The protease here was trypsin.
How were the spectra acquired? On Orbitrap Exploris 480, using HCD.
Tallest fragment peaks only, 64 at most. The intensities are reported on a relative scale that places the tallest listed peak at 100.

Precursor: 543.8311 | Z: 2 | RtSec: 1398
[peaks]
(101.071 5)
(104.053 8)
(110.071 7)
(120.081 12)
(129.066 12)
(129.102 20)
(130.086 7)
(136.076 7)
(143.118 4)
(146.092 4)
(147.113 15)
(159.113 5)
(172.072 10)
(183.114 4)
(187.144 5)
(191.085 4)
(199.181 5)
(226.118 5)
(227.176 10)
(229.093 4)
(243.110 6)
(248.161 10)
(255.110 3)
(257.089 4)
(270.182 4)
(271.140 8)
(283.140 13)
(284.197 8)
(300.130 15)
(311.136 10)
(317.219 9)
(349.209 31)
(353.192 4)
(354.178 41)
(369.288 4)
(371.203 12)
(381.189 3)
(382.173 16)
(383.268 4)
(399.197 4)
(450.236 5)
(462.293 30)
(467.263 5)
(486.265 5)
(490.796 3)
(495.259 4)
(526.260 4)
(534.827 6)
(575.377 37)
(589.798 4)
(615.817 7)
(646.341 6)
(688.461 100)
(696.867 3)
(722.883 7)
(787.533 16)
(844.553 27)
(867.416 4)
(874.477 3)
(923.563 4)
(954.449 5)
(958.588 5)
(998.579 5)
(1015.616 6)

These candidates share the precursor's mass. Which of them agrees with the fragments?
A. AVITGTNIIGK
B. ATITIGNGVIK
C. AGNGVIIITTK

C
b and y ions matched in the spectrum: 4 for A, 2 for B and 14 for C.

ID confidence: almost certain, 98%
Peak assignments:
m/z 101.071: a2
m/z 129.066: b2
m/z 129.102: y1-H2O
m/z 130.086: y1-NH3
m/z 147.113: y1
m/z 172.072: internal GN
m/z 199.181: internal II-CO
m/z 227.176: internal II
m/z 229.093: internal GNG
m/z 243.110: b3
m/z 248.161: y2
m/z 270.182: internal GVI
m/z 271.140: internal NGV
m/z 300.130: b4
m/z 349.209: y3
m/z 371.203: a5
m/z 381.189: b5-H2O
m/z 382.173: b5-NH3
m/z 383.268: internal GVII
m/z 399.197: b5
m/z 462.293: y4
m/z 495.259: b6-NH3
m/z 534.827: parent-H2O²⁺
m/z 575.377: y5
m/z 688.461: y6
m/z 787.533: y7
m/z 844.553: y8
m/z 958.588: y9
m/z 1015.616: y10